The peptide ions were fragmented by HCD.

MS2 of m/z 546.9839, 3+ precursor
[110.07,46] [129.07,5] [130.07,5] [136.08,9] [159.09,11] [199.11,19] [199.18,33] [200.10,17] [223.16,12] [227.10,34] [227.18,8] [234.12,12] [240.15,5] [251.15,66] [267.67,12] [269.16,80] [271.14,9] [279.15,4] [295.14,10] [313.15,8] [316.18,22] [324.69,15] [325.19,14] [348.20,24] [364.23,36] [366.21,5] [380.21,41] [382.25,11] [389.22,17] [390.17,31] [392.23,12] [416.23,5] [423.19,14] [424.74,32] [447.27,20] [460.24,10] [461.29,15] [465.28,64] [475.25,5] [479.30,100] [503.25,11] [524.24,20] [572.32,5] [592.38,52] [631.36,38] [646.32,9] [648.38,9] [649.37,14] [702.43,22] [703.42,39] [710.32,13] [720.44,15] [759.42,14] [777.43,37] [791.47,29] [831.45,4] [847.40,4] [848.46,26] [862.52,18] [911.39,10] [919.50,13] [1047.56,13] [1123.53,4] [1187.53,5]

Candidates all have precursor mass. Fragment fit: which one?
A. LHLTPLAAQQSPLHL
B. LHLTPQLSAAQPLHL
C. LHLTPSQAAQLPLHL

Which one? C, LHLTPSQAAQLPLHL.

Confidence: almost certain, 99%
Explained peaks: 110.07: Imm-H, 199.11: internal TP, 200.10: internal QA, 223.16: a2, 240.15: y4 2+, 251.15: b2, 269.16: y2, 271.14: internal QAA, 295.14: internal PSQ-H2O, 313.15: internal PSQ, 316.18: b6-H2O 2+, 325.19: b6 2+, 348.20: internal PLH, 364.23: b3, 380.21: b7-H2O 2+, 382.25: y3, 389.22: b7 2+, 424.74: b8 2+, 447.27: b4-H2O, 461.29: y4-H2O, 465.28: b4, 479.30: y4, 592.38: y5, 631.36: b6-H2O, 649.37: b6, 703.42: y6-NH3, 720.44: y6, 759.42: b7-H2O, 777.43: b7, 791.47: y7, 848.46: b8, 862.52: y8, 919.50: b9, 1047.56: b10